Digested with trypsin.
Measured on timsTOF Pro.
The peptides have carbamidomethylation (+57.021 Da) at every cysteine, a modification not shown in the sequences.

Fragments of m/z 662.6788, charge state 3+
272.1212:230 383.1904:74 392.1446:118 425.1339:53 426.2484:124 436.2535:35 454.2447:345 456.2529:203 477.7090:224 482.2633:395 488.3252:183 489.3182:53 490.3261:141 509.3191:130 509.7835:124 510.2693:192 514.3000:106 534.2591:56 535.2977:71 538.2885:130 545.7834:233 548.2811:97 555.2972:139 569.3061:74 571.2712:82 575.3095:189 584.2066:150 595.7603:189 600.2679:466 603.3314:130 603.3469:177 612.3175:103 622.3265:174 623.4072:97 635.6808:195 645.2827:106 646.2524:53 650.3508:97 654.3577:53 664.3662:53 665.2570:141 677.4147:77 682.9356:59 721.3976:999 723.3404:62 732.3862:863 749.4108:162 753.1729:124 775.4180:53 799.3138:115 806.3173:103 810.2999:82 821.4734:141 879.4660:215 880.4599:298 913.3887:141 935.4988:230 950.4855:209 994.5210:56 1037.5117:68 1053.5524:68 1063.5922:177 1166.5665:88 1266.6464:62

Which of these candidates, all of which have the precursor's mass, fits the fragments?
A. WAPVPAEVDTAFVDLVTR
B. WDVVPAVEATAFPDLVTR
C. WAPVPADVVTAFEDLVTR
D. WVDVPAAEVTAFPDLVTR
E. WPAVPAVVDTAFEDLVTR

Select E (WPAVPAVVDTAFEDLVTR). Series b and y, matched ions: 4 for A, 2 for B, 8 for C, 2 for D and 10 for E.

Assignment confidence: confident, 99%
Ion assignments: 392.1446 internal FED, 426.2484 a4, 436.2535 internal PAVPA, 454.2447 b4, 482.2633 internal PAVVD, 488.3252 y4, 603.3469 y5, 622.3265 b6, 721.3976 b7, 732.3862 y6, 879.4660 y7, 935.4988 b9, 950.4855 y8, 1166.5665 y10